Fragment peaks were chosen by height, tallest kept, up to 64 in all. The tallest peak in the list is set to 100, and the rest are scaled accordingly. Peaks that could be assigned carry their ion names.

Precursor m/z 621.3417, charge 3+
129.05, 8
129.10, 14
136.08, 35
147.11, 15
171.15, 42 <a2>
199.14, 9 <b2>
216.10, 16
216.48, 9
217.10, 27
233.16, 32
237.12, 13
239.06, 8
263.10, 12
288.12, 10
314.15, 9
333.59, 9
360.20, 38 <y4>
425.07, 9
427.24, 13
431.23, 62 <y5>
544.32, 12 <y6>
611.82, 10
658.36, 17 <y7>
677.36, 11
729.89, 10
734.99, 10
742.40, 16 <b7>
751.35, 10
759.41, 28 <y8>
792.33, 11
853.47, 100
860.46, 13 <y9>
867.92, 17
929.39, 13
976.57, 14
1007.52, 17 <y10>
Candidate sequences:
* VVSQSQIIFTTNIAAGGR (99%)
Formula: C81H136N24O26
Mass error: -1.3 ppm
Backbone bonds with an ion: 9 of 17
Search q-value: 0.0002
Protein match: Putative ATP-dependent RNA helicase ECM32 (ECM32, P32644)
Protein positions: 789-806
Measured neutral mass: 1861.003 Da
Stretches of unproven order: S3-I7, A15-R18

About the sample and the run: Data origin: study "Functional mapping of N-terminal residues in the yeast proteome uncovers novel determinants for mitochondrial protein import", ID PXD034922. This sample is of Saccharomyces cerevisiae origin. Sample conditions: strain: BY4741; material: cells; genotype: MAK3-protein A tagged; treatment: bait Mak3p (NatC); extract: IgG affinity purification of translating ribosomes (sel-TRAP). Enzyme: trypsin. Tandem mass spectra were obtained on Q Exactive by means of HCD fragmentation.